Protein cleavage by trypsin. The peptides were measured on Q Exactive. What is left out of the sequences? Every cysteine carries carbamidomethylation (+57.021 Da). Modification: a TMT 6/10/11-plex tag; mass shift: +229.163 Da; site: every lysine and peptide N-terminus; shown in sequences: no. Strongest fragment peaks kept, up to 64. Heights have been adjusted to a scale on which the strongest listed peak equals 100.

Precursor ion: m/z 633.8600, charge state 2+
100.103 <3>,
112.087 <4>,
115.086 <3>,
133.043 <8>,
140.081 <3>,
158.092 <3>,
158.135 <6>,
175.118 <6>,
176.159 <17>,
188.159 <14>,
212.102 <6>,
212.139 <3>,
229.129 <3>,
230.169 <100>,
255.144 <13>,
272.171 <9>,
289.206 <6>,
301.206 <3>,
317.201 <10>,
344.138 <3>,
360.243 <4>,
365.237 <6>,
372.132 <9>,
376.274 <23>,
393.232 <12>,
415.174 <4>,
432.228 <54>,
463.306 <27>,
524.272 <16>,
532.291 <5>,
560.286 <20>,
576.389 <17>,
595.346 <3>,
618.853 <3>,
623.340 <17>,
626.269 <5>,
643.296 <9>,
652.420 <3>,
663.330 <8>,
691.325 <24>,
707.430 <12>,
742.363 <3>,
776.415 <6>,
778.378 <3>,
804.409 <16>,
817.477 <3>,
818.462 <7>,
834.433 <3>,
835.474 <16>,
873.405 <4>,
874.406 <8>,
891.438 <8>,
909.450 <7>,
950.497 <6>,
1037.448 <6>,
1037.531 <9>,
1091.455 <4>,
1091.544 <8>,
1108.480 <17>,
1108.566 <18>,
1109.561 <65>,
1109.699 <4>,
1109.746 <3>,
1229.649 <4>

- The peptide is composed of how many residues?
  7 residues long.

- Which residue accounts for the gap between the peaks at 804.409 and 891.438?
  The gap equals 87.029 and corresponds to serine (S), which has a residue mass of 87.032.

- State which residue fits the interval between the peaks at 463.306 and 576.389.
  A residue mass of 113.084, that of leucine or isoleucine (L/I), matches the observed gap of 113.083.

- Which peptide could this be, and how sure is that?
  {"SDQMLSK": "probable, 90%", "SDQMISK": "outside chance, 5%"}
The I/L forms fit the peaks equally well.

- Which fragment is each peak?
  230.169,whole tag
289.206,a1
317.201,b1
376.274,y1
432.228,b2
463.306,y2
532.291,a3
560.286,b3
576.389,y3
663.330,a4
691.325,b4
707.430,y4
776.415,a5
804.409,b5
817.477,y5-H2O
818.462,y5-NH3
874.406,b6-NH3
891.438,b6